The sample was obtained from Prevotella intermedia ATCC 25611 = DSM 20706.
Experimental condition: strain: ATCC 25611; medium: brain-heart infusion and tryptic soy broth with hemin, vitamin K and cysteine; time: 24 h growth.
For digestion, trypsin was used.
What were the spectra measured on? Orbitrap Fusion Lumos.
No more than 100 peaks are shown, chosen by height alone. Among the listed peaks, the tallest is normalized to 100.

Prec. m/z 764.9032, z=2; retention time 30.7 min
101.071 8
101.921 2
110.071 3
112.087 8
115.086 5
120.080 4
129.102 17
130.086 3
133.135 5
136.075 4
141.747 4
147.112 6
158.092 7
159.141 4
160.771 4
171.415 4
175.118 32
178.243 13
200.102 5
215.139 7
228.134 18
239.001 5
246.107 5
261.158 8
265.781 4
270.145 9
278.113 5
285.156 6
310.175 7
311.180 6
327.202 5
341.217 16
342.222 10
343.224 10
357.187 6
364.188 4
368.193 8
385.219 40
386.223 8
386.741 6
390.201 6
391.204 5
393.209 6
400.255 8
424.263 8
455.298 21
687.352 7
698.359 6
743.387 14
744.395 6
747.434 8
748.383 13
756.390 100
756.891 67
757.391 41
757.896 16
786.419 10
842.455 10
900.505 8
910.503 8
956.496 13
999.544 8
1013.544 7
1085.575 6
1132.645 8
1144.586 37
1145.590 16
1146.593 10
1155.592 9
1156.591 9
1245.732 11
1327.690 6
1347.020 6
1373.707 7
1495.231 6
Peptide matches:
- RLDMNLVNAQQAR | high
Molecular formula: C62H109N23O20S
Calculated mass: 1527.7940 Da
Precursor error: -1.4 ppm
Explained intensity: 61%
Bonds covered: 7 of 12
Protein: DNA topoisomerase 1 (topA, A0A2D3L6X6)
Residues: 145-157
Ions assigned: 175.118 y1 +R | 687.352 y6 | 786.419 y7 +V | 1013.544 y9 +NL | 1144.586 y10 +M | 385.219 b3 +RLD | 743.387 b6 +MNL | 842.455 b7 +V | 956.496 b8 +N | 1155.592 b10 +AQ | 158.092 y1-NH3 | 357.187 y3-NH3 | 368.193 b3-NH3 | 756.390 p-NH3 2+ | 200.102 internal-AQ | 228.134 internal-NL | 285.156 internal-VNA | 327.202 internal-NLV | 101.071 Imm-Q | 112.087 Imm-R-NH3 | 386.223 b3 M+1 | 744.395 b6 M+1 | 756.891 p-NH3 2+ M+1 | 757.391 p-NH3 2+ M+2 | 757.896 p-NH3 2+ M+3 | 1145.590 y10 M+1 | 1146.593 y10 M+2 | 1156.591 b10 M+1